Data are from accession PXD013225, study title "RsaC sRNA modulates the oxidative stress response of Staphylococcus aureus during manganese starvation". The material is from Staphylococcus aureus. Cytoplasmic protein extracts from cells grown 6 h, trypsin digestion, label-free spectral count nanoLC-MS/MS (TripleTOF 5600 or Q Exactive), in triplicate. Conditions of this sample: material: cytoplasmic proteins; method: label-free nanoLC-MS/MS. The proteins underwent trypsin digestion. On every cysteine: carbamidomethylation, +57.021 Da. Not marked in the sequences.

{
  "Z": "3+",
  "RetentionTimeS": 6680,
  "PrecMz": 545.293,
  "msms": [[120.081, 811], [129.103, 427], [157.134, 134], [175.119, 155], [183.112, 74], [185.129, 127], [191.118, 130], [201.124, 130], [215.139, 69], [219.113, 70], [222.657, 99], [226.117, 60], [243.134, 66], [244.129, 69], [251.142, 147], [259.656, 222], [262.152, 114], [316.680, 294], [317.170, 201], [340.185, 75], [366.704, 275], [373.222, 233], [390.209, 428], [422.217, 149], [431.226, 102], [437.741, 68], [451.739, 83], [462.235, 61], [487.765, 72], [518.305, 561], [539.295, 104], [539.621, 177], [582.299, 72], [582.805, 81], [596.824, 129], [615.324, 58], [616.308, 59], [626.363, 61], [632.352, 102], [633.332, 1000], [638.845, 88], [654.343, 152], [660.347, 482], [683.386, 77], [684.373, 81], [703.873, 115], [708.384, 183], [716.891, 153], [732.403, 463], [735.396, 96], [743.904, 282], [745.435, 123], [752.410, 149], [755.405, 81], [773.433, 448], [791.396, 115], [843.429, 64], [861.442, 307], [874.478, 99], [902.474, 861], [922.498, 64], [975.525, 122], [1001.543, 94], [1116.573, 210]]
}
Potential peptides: {"FADRGLLEVDKQSR": 0.99}
Elemental formula: C70H116N22O23
Theoretical neutral mass: 1632.8584 Da
Share of listed intensity explained: 73%
Bonds covered: 10 of 13
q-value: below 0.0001
Observed mass: 1632.857 Da
Residues the ladder does not order: D3-L6
Peak labels: {"imm. F": 120.081, "y1": 175.119, "a2": 191.118, "internal-LE-CO": 215.139, "b2": 219.113, "internal-LE": 243.134, "internal-DK": 244.129, "y4-NH3^2": 251.142, "y4^2": 259.656, "y2": 262.152, "y5^2": 317.170, "y6^2": 366.704, "y3": 390.209, "y7-H2O^2": 422.217, "y7^2": 431.226, "b8^2": 451.739, "y8^2": 487.765, "y4": 518.305, "precursor-H2O^3": 539.295, "precursor-NH3^3": 539.621, "y5-H2O": 615.324, "y5-NH3": 616.308, "a6": 632.352, "y5": 633.332, "b6": 660.347, "y12^2": 708.384, "y6": 732.403, "y13-NH3^2": 735.396, "y13^2": 743.904, "a7": 745.435, "b7": 773.433, "y7-H2O": 843.429, "y7": 861.442, "a8": 874.478, "b8": 902.474, "b9": 1001.543, "b10": 1116.573}